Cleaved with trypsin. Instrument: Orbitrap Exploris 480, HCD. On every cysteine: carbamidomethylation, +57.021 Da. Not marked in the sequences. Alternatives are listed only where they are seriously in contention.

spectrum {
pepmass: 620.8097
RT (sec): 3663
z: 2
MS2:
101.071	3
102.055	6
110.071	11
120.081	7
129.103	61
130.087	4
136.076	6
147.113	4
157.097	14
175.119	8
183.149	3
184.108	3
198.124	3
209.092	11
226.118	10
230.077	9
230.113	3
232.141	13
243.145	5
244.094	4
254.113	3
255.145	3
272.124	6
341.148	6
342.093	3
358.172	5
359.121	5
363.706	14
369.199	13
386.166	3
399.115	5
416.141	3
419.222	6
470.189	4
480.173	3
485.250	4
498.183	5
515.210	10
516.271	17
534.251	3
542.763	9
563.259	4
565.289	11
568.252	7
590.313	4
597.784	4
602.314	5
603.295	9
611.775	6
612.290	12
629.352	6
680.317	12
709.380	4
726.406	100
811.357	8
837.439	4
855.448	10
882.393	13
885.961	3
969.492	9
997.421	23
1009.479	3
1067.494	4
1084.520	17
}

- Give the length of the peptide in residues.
  It has 11 residues.

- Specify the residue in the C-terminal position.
  Arginine, R.

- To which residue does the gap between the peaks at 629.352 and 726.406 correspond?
  Difference 97.054, in line with proline (P) (residue mass 97.053).

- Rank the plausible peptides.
  GVDNEPIFHGR
Posterior probability: 99%
Other candidates: none found

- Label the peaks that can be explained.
  imm E = 102.055 | imm H = 110.071 | imm F = 120.081 | a2+ = 129.103 | b2+ = 157.097 | y1+ = 175.119 | int. DN = 230.077 | y2+ = 232.141 | int. NE = 244.094 | b3-H2O+ = 254.113 | b3+ = 272.124 | int. NEP = 341.148 | a4+ = 358.172 | int. DNE = 359.121 | y6++ = 363.706 | y3+ = 369.199 | b4+ = 386.166 | y7-H2O++ = 419.222 | y8++ = 485.250 | b5-NH3+ = 498.183 | b5+ = 515.210 | y4+ = 516.271 | y9-NH3++ = 534.251 | y9++ = 542.763 | precursor-NH3++ = 612.290 | y5+ = 629.352 | y6-NH3+ = 709.380 | y6+ = 726.406 | y7-H2O+ = 837.439 | y7+ = 855.448 | y8+ = 969.492 | b9+ = 1009.479 | y9-NH3+ = 1067.494 | y9+ = 1084.520